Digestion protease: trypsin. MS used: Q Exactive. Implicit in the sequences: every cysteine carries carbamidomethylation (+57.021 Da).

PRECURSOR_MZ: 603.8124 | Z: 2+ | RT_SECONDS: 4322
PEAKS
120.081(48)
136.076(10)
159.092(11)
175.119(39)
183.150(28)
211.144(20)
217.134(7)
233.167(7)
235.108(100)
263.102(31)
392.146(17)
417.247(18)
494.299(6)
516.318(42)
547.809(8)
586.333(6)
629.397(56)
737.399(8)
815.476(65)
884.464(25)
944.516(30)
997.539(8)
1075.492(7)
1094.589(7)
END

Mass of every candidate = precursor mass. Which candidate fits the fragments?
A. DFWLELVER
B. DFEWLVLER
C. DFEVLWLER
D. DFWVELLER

Answer: B

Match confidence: very high, 99%
Fragment matches:
m/z 175.12: y1
m/z 417.25: y3
m/z 516.32: y4
m/z 629.40: y5
m/z 815.48: y6
m/z 944.52: y7
m/z 263.10: b2
m/z 392.15: b3
m/z 235.11: a2
m/z 120.08: F immonium
m/z 159.09: W immonium